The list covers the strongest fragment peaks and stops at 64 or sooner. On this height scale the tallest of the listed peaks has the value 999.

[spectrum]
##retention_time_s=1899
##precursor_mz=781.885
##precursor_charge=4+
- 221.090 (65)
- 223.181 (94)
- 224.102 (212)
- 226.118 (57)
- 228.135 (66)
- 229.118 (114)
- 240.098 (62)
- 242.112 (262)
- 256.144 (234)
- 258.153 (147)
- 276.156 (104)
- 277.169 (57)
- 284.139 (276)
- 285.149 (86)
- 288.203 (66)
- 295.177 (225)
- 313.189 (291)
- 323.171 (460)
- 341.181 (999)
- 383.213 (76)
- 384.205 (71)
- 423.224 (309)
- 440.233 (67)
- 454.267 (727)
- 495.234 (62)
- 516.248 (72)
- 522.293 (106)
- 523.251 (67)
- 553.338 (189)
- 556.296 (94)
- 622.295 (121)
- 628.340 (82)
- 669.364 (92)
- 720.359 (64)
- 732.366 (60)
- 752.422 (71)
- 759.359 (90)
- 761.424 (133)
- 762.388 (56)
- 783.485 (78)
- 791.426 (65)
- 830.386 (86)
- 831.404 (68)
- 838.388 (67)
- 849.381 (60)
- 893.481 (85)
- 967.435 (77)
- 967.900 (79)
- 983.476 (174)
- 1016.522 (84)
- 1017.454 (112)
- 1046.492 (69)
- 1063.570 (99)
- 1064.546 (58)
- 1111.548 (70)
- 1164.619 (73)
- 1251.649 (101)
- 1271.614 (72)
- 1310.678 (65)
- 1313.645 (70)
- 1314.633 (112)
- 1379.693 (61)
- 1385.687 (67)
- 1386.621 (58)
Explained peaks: 276.156 [y2] | 423.224 [y3] | 522.293 [y4] | 669.364 [y5] | 983.476 [y8] | 556.296 [y9++] | 1271.614 [y10] | 967.435 [y16++] | 242.112 [b3] | 341.181 [b4] | 454.267 [b5] | 553.338 [b6] | 752.422 [b8] | 224.102 [b3-H2O] | 323.171 [b4-H2O] | 791.426 [b9-H2O] | 313.189 [a4] | 221.090 [int(GY)] | 226.118 [int(AGP)] | 228.135 [int(VQ)] | 256.144 [int(PW-CO)] | 284.139 [int(PW)] | 440.233 [int(GPWV)]
Top hit: (+26)-AGSVLVQAGPWVGYEQANC(cam)KGEQFVFEK
Confidence in the match: toss-up
Neutral mass: 3123.511 Da

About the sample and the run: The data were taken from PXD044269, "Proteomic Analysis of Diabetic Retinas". Sample species: Mus musculus. Recorded for this sample: strain: C57BL/6J; material: retina; extract: global proteome (no glycan enrichment). The protease here was trypsin. Which instrument and fragmentation? LTQ Orbitrap Velos and HCD.